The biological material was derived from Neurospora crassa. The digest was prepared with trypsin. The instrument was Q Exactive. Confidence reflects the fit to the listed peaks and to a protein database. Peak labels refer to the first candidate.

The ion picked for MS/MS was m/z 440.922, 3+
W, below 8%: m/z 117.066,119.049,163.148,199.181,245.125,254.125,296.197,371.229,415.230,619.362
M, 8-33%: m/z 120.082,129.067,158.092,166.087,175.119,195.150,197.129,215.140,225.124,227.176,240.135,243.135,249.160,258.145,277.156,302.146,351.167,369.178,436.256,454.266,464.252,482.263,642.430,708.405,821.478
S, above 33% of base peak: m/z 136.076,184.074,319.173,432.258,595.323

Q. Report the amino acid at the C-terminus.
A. Residue: arginine (R).

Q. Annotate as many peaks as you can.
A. immonium Y 136.076, y1-NH3 158.092, y1 175.119, internal IL-CO 199.181, a2 215.140, b2-H2O 225.124, internal IL 227.176, internal IGS-H2O 240.135, b2 243.135, y2-NH3 245.125, internal LY-CO 249.160, internal IGS 258.145, internal LY 277.156, y3-NH3 302.146, y3 319.173, b4-H2O 369.178, internal IGSI 371.229, y4-NH3 415.230, y4 432.258, b5-H2O 482.263, y5 595.323, y6 708.405

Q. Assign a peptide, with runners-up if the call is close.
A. EIGSILLYLGSR - 99%